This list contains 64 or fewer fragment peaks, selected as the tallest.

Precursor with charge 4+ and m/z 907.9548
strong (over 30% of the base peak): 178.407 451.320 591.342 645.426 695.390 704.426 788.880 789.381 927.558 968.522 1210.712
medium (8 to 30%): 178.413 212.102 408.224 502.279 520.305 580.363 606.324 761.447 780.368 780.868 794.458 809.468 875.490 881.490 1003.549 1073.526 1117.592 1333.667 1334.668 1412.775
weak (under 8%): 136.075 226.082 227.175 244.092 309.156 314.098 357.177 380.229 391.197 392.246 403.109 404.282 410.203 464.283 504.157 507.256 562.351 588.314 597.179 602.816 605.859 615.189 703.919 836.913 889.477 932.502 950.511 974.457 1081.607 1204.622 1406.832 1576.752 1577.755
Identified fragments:
m/z 451.320: y1+
m/z 580.363: y2+
m/z 695.390: y3+
m/z 794.458: y4+
m/z 881.490: y5+
m/z 968.522: y6+
m/z 1081.607: y7+
m/z 392.246: b1+
m/z 520.305: b2+
m/z 591.342: b3+
m/z 704.426: b4+
m/z 761.447: b5+
m/z 875.490: b6+
m/z 1003.549: b7+
m/z 1117.592: b8+
m/z 1204.622: b9+
m/z 1333.667: b10+
m/z 1576.752: b12+
m/z 562.351: y2-H2O+
m/z 950.511: y6-H2O+
m/z 357.177: internal NEI
m/z 403.109: internal GDDD
m/z 1334.668: b10+ 13C
m/z 1577.755: b12+ 13C
Proposed peptide: [TMTpro]-SQALGNQNSENEILLEGDDDTLSSVDEK[TMTpro], firm
PTMs: a TMTpro tag on the N-terminus and a TMTpro tag on K28
Calculated monoisotopic mass: 3627.7885 Da
Error: +0.4 ppm
Backbone bonds with an ion: 18 of 27
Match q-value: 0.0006
Protein's organism: Homo sapiens
Precursor neutral mass: 3627.790 Da
Stretches of unproven order: N11-E12, I13-T21

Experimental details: Biological source: Homo sapiens. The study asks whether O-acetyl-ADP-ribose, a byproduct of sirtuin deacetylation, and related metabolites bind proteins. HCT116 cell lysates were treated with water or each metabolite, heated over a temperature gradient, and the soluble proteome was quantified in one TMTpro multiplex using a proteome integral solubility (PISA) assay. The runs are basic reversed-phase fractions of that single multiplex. Experimental condition: strain: HCT116; material: cell lysate; extract: soluble fraction after 48-58 °C heat gradient; multiplexed treatments: water control, O-acetyl-ADP-ribose, ADP-ribose, nicotinamide, NAD, AMP (1 mM each). Peptides were generated by digestion with trypsin. Acquired on Orbitrap Fusion Lumos with HCD.